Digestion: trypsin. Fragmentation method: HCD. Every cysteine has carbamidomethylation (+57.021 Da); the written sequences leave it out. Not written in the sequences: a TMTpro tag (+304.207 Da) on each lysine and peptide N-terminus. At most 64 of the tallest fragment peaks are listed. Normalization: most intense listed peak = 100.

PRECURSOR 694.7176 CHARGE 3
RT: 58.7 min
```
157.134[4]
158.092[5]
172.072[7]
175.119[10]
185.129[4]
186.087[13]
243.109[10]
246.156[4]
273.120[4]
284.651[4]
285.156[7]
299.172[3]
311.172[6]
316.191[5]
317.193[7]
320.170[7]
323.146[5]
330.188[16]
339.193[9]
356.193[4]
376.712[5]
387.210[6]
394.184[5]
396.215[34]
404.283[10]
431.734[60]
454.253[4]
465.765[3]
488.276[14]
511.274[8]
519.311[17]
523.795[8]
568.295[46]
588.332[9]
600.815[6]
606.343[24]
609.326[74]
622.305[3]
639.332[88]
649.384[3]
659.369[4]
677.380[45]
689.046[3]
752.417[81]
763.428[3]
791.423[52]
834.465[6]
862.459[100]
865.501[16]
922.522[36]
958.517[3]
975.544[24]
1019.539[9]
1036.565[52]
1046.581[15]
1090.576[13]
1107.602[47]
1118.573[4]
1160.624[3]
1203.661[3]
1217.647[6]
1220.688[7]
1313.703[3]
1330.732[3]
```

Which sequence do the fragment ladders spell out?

From precursor m/z 694.7176 and charge 3+, the neutral mass comes to 2081.131 Da.

y ions, from the C-terminus, starting at water plus a proton (19.018):
y1 175.119: +156.101 = R
y2 246.156: +71.037 = A
y3 317.193: +71.037 = A
y4 454.253: +137.060 = H
y5 511.274: +57.021 = G
y6 568.295: +57.021 = G
y7 639.332: +71.037 = A
y8 752.417: +113.085 = L/I
y9 865.501: +113.084 = L/I
y10 922.522: +57.021 = G
y11 1036.565: +114.043 = N
y12 1107.602: +71.037 = A
y13 1220.688: +113.086 = L/I
The gap from the last y ion to the whole peptide (MH+) is 861.45, which corresponds to a stretch that the mass alone does not identify

Stepping through the b ions from the N-terminus, beginning from a proton (1.007):
b1 404.283: +403.276 = V with the terminal +304.21
b2 519.311: +115.028 = D
b3 606.343: +87.032 = S
b4 677.380: +71.037 = A
b5 791.423: +114.043 = N
b6 862.459: +71.036 = A
b7 975.544: +113.085 = L/I
b8 1046.581: +71.037 = A
b9 1160.624: +114.043 = N
b10 1217.647: +57.023 = G
b11 1330.732: +113.085 = L/I

Peptide match VDSANALANGLIAGGHAAR; calc. mass 2081.130 Da. The ladders do not distinguish L from I.

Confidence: confident, 99%
Identified fragments:
internal AL-CO	157.13
y1-NH3	158.09
internal NG	172.07
y1	175.12
internal AL	185.13
internal AN	186.09
internal ANG	243.11
y2	246.16
internal SAN	273.12
y6++	284.65
internal NGL	285.16
internal NAL	299.17
y3	317.19
y7++	320.17
internal AGGH	323.15
internal LANG	356.19
y8++	376.71
b1	404.28
y4	454.25
y5	511.27
b2	519.31
y6	568.30
b3-H2O	588.33
b3	606.34
y7-NH3	622.31
y7	639.33
a4	649.38
b4-H2O	659.37
b4	677.38
precursor-NH3+++	689.05
y8	752.42
a5	763.43
b5	791.42
a6	834.47
b6	862.46
y9	865.50
y10	922.52
b7-NH3	958.52
b7	975.54
y11-NH3	1019.54
y11	1036.57
b8	1046.58
y12-NH3	1090.58
y12	1107.60
b9	1160.62
y13-NH3	1203.66
b10	1217.65
y13	1220.69
b11-NH3	1313.70
b11	1330.73